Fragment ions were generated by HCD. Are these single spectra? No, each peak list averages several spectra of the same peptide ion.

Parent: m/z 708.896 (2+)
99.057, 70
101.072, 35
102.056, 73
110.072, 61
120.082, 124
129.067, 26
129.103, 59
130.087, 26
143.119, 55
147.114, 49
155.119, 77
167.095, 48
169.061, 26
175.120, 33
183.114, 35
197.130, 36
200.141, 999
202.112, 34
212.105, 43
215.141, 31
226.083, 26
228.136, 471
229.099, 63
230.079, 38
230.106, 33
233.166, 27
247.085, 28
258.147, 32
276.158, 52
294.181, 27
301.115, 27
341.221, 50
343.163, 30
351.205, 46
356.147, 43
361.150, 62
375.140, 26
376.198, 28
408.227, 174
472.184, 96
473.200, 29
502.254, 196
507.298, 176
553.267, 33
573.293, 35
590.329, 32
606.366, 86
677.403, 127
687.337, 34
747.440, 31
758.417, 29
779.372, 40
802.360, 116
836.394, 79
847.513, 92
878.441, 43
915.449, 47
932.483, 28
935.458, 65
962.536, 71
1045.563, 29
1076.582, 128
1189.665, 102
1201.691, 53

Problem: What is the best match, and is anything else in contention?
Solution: (cam)-GLLNDGLAVVGGFK, 99%

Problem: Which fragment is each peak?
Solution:
147.114 y1
294.181 y2
351.205 y3
408.227 y4
507.298 y5
606.366 y6
677.403 y7
847.513 y9
962.536 y10
1076.582 y11
1189.665 y12
228.136 b2
341.221 b3
129.103 y1-18
130.087 y1-17
553.267 b5-17
200.141 a2
230.079 int(ND)
343.163 int(LND)
120.082 F immonium